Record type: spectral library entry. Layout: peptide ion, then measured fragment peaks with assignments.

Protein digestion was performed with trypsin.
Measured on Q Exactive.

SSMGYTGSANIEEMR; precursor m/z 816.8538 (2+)
120.081 | 0.05,
129.102 | 0.27,
136.076 | 0.35 imm Y,
147.076 | 0.04 a2,
147.113 | 0.07,
171.113 | 0.11,
175.071 | 0.07 b2,
175.119 | 0.28 y1,
189.069 | 0.08 internal-MG,
193.097 | 0.08 internal-GY-CO,
195.076 | 0.04,
201.123 | 0.07,
212.103 | 0.15,
221.092 | 0.07 internal-GY,
265.118 | 0.09 internal-YT,
266.149 | 0.16,
272.160 | 0.06,
276.103 | 0.03 internal-SMG,
288.100 | 0.15 b3-H2O,
293.113 | 0.09,
301.127 | 0.05,
304.129 | 0.06 internal-GYT-H2O,
306.159 | 0.24 y2,
307.174 | 0.09,
308.160 | 0.38,
322.139 | 0.04 internal-GYT,
325.186 | 0.33,
331.177 | 0.06,
345.122 | 0.09 b4-H2O,
352.130 | 0.05 internal-MGY,
360.155 | 0.10,
363.133 | 0.18 b4,
435.206 | 0.14 y3,
452.224 | 0.04,
498.201 | 0.12,
529.335 | 0.07,
564.243 | 0.19 y4,
646.315 | 0.07,
655.312 | 0.07,
662.314 | 0.11,
663.318 | 0.12,
677.333 | 0.10 y5,
705.061 | 0.07,
730.590 | 0.06,
791.374 | 0.18 y6,
862.410 | 0.19 y7,
917.498 | 0.08,
949.442 | 0.21 y8,
960.452 | 0.07,
985.565 | 0.26,
1006.463 | 0.77 y9,
1025.447 | 0.09,
1063.483 | 0.06,
1064.536 | 0.03,
1089.490 | 0.03 y10-H2O,
1090.503 | 0.07,
1096.519 | 0.06,
1107.509 | 1.00 y10,
1225.557 | 0.12,
1270.574 | 0.16 y11,
1293.696 | 0.03,
1307.631 | 0.13,
1308.631 | 0.28,
1327.594 | 0.31 y12
Match confidence: 99%

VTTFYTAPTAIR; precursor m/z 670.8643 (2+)
101.071 | 0.14,
102.055 | 0.06,
104.053 | 0.07,
110.072 | 0.26,
120.081 | 0.55 imm F,
128.071 | 0.84,
128.107 | 0.16,
129.102 | 0.29,
130.087 | 0.12,
133.061 | 0.13,
136.076 | 0.36 imm Y,
147.112 | 0.18,
152.070 | 0.11,
156.076 | 0.06,
157.134 | 0.11 internal-AI-CO,
158.092 | 0.08 y1-NH3,
159.091 | 0.13,
169.096 | 0.08 internal-AP,
173.093 | 0.08 internal-TA,
173.128 | 0.35 a2,
175.119 | 0.44 y1,
183.113 | 0.41 b2-H2O,
185.092 | 0.16,
185.129 | 0.08 internal-AI,
185.165 | 0.17,
199.180 | 0.12,
201.123 | 0.26 b2,
213.160 | 0.06,
217.082 | 0.07,
221.128 | 0.52 internal-TF-CO,
227.175 | 0.10,
231.113 | 0.06 internal-TF-H2O,
237.122 | 0.18 internal-YT-CO,
244.093 | 0.12,
249.123 | 0.27 internal-TF,
255.133 | 0.24,
265.118 | 0.06 internal-YT,
266.149 | 0.32,
270.145 | 0.07 internal-TAP,
271.177 | 0.06 y2-NH3,
283.143 | 0.12 internal-FY-CO,
284.160 | 0.49 b3-H2O,
286.153 | 0.06,
311.139 | 0.07 internal-FY,
314.148 | 0.07,
332.161 | 0.13,
394.176 | 0.09,
404.224 | 0.07,
421.245 | 0.06,
431.228 | 0.07 b4-H2O,
517.306 | 0.07,
540.312 | 0.09 y5-NH3,
557.340 | 0.64 y5,
616.378 | 0.10,
628.377 | 0.46 y6,
653.399 | 0.09,
729.424 | 0.99 y7,
795.496 | 0.08,
874.480 | 0.10 y8-H2O,
875.466 | 0.06 y8-NH3,
892.487 | 1.00 y8,
1039.558 | 0.32 y9,
1127.578 | 0.06,
1140.601 | 0.23 y10
Match confidence: 99%

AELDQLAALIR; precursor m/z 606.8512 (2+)
84.045 | 0.09 imm E-H2O,
86.097 | 1.00 imm L/I,
87.056 | 0.14,
89.060 | 0.14,
101.071 | 0.26 imm Q,
102.055 | 0.14 imm E,
110.072 | 0.24,
120.081 | 0.28,
129.066 | 0.13,
129.102 | 0.05,
133.086 | 0.16,
136.076 | 0.06,
143.118 | 0.07,
155.082 | 0.08,
157.134 | 0.05,
159.092 | 0.08,
169.133 | 0.30,
171.113 | 0.06,
173.092 | 0.35 a2,
175.119 | 0.30 y1,
185.129 | 0.06,
185.165 | 0.05,
186.087 | 0.11,
188.139 | 0.05,
197.128 | 0.16,
199.181 | 0.14,
200.139 | 0.09,
201.087 | 0.64 b2,
201.123 | 0.07,
215.139 | 0.05,
217.097 | 0.05,
227.175 | 0.08,
234.124 | 0.10,
262.118 | 0.05,
288.203 | 0.06 y2,
298.177 | 0.08,
299.171 | 0.13,
314.172 | 0.10 b3,
379.209 | 0.15,
401.287 | 0.12 y3,
412.754 | 0.05,
413.210 | 0.07,
485.277 | 0.06,
494.287 | 0.05,
502.734 | 0.15,
530.330 | 0.11,
577.307 | 0.18,
587.783 | 0.06,
601.366 | 0.32,
623.351 | 0.06,
690.391 | 0.09,
694.383 | 0.09,
714.451 | 0.31,
738.357 | 0.07,
791.440 | 0.33,
842.510 | 0.07,
867.404 | 0.09,
882.504 | 0.05 y8-NH3,
890.501 | 0.07,
899.532 | 0.44 y8,
987.559 | 0.12,
1004.454 | 0.06,
1012.614 | 0.16 y9,
1013.634 | 0.08
Match confidence: 99%